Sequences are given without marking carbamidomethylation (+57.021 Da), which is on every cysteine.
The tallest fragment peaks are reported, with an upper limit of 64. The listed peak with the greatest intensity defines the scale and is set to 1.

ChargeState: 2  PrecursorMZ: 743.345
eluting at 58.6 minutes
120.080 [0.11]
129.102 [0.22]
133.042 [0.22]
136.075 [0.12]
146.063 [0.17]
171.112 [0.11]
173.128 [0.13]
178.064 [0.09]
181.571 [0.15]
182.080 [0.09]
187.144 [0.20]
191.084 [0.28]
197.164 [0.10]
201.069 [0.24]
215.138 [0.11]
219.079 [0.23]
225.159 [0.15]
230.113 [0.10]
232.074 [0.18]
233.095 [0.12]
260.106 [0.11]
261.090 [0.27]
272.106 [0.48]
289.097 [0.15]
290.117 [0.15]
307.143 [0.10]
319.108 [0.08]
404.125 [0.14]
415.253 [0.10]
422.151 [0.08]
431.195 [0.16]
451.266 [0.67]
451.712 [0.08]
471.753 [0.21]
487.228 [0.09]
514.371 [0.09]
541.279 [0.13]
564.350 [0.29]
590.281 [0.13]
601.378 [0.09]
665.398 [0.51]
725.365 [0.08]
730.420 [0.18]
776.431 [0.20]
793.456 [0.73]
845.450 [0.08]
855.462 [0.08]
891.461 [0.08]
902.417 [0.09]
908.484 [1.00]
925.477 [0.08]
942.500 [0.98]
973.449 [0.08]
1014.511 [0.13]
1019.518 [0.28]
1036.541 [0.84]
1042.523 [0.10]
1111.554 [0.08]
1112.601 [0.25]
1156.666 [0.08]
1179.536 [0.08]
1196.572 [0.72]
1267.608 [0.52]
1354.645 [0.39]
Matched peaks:
182.080 y1 +Y
451.266 y3 +RL
564.350 y4 +I
665.398 y5 +T
793.456 y6 +Q
908.484 y7 +D
1036.541 y8 +Q
1196.572 y9 +C
1267.608 y10 +A
1354.645 y11 +S
219.079 b2 +MS
290.117 b3 +A
776.431 y6-NH3
891.461 y7-NH3
1019.518 y8-NH3
1179.536 y9-NH3
590.281 y9-NH3 2+
201.069 b2-H2O
272.106 b3-H2O
191.084 a2
187.144 int(TI-CO)
215.138 int(TI)
230.113 int(QT)
232.074 int(AC)
289.097 int(CQ)
319.108 int(SAC)
404.125 int(CQD)
133.042 imm C(cam)
136.075 imm Y
Leading candidate: MSACQDQTIRLY
Confidence: 0.99
Intensity explained: 64%
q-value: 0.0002
From protein: DDB1- and CUL4-associated factor 11 (DCAF11, Q8TEB1)
Residues: 188-199
Species: Homo sapiens
Precursor neutral mass: 1484.675 Da

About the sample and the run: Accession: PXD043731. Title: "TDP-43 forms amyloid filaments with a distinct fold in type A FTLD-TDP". Taxon: Homo sapiens. Protease: chymotrypsin. MS instrument: Orbitrap Eclipse | fragmentation: HCD.